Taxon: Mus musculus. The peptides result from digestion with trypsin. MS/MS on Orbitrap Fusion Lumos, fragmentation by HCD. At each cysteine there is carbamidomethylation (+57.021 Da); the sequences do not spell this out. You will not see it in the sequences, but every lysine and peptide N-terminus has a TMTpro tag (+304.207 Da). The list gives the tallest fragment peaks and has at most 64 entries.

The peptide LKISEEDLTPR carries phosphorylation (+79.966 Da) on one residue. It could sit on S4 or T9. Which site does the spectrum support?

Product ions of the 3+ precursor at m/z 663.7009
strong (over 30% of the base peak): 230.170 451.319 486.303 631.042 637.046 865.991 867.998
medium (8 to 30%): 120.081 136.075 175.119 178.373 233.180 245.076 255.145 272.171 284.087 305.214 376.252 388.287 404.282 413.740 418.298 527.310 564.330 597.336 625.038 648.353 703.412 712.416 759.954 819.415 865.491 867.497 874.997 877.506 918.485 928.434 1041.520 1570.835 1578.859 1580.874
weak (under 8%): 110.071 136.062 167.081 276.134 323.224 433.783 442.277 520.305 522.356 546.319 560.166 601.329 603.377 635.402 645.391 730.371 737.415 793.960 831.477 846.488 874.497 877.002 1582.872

y(4) at 486.303, y(5) at 601.329 and y(6) at 730.371 can be matched with the modification on S4, but not with it on T9. Modification site S4, peptide LKIS[+79.9663]EEDLTPR.

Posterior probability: 0.99
Fragment ions: 175.119 y(1), 255.145 y(2)-NH3, 272.171 y(2), 305.214 cleaved tag, 418.298 b(1), 486.303 y(4), 601.329 y(5), 631.042 prec-H3PO4(3+), 703.412 b(7)-H3PO4(2+), 730.371 y(6), 737.415 y(10)-H3PO4(2+), 759.954 b(8)-H3PO4(2+), 928.434 y(8)-H3PO4, 1041.520 y(9)-H3PO4